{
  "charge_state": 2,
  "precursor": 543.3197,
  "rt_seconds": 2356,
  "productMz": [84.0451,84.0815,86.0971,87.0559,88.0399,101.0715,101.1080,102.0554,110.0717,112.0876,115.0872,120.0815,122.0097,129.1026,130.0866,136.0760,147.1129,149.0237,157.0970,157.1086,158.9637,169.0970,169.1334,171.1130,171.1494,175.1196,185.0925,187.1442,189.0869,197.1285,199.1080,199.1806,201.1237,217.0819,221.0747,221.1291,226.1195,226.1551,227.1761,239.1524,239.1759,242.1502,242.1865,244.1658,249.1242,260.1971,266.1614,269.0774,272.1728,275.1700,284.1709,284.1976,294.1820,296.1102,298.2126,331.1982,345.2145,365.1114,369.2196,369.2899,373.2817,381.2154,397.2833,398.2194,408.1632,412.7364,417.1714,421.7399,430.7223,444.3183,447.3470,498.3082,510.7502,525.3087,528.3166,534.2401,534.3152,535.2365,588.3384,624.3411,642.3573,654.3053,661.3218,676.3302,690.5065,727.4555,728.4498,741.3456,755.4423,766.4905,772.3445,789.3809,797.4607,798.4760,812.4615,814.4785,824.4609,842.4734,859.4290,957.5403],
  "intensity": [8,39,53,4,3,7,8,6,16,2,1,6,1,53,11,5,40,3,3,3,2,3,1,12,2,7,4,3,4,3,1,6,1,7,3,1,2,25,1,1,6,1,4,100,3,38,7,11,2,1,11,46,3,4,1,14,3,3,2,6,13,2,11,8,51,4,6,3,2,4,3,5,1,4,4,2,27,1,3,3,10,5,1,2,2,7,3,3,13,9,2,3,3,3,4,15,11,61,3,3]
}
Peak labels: {"y1": 147.1129, "y2": 244.1658, "y3": 331.1982, "y5²⁺": 266.1614, "y6": 588.3384, "b4": 498.3082, "b6": 642.3573, "b7": 755.4423, "b8": 842.4734, "b8²⁺": 421.7399, "y1-H2O": 129.1026, "y1-NH3": 130.0866, "y2-H2O": 226.1551, "b2-NH3": 239.1524, "b6-H2O": 624.3411, "b7-H2O²⁺": 369.2196, "b8-H2O": 824.4609, "b8-H2O²⁺": 412.7364, "a8": 814.4785, "precursor-H2O²⁺": 534.3152, "immonium E-H2O": 84.0451, "immonium K-NH3": 84.0815, "immonium L/I": 86.0971, "immonium K": 101.1080, "immonium E": 102.0554, "immonium R-NH3": 112.0876}
Putative peptide: RVIEGSLSPK, 99%
Mods: none
Formula: C47H84N14O15
Precursor mass error: +0.7 ppm
Intensity explained: 55%
Bonds covered: 6 of 9
From protein: SURP and G-patch domain-containing protein 2 (SUGP2, Q8IX01)
Protein's organism: Homo sapiens
Order taken from the database: R1-E4

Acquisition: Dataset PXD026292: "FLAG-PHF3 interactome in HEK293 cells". Biological source: Homo sapiens. Experimental condition: strain: HEK293T; material: cells (anti-FLAG immunoprecipitate); time: 48 h after transfection. Proteolysis was carried out with trypsin. The instrument in this experiment was Q Exactive; ions were fragmented by HCD.